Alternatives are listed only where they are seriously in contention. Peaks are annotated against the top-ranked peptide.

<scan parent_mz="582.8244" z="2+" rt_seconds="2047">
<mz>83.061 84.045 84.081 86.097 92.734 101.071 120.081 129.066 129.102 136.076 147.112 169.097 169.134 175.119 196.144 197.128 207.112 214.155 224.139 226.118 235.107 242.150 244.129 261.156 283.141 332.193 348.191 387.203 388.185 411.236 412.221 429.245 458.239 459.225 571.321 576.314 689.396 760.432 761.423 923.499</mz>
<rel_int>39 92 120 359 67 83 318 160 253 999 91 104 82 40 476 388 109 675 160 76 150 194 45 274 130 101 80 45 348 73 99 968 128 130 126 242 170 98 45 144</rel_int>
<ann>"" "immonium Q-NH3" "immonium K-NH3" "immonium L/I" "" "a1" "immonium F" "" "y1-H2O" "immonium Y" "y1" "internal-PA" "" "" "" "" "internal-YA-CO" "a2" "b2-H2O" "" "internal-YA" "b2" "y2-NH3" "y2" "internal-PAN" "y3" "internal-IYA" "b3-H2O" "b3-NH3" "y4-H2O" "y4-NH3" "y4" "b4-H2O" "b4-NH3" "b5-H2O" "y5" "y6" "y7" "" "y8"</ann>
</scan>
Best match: QIYALFPANK
Conf.: 0.99
Mods: none
Chemical formula: C56H85N13O14
Mass error: +0.3 ppm
Share of listed intensity explained: 83%
Bonds covered: 8 of 9
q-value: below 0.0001
Observed mass: 1163.634 Da
Order not shown by the fragments: Q1-I2

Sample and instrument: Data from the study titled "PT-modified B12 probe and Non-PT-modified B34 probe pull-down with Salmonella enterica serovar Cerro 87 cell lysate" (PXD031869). Derived from Salmonella enterica subsp. enterica serovar Cerro. Experimental condition: strain: Cerro 87; material: cell lysate pull-down; medium: LB; treatment: PT-modified DNA probe B12 pull-down. Digestion enzyme: trypsin. Analysis was carried out on Q Exactive.